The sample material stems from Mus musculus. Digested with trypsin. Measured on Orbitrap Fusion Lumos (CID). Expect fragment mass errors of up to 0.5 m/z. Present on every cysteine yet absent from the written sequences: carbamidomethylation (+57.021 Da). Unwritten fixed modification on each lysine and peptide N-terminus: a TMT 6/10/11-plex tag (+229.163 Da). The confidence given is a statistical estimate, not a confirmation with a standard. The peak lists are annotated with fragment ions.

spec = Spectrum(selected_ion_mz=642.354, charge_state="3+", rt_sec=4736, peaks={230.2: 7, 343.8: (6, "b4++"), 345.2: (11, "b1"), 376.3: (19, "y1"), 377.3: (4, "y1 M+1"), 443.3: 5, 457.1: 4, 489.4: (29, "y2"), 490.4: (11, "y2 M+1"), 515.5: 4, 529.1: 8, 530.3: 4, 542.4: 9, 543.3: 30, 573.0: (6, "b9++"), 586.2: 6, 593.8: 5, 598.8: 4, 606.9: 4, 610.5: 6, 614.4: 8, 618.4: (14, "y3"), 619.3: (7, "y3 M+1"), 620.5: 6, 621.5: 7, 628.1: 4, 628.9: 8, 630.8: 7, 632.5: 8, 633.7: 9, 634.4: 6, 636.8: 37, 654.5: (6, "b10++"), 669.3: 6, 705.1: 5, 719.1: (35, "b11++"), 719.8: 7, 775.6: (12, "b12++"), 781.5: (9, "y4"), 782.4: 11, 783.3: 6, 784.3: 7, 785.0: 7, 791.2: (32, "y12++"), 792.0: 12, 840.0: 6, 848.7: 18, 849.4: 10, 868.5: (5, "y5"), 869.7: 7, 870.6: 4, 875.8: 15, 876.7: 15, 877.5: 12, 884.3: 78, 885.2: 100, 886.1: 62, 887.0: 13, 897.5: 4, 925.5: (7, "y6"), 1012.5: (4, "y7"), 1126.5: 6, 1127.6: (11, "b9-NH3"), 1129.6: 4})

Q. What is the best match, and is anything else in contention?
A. {"DANRLNSGSYELK": 0.99}

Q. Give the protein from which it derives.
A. Titin (Ttn, A2ASS6), residues 28723 to 28735.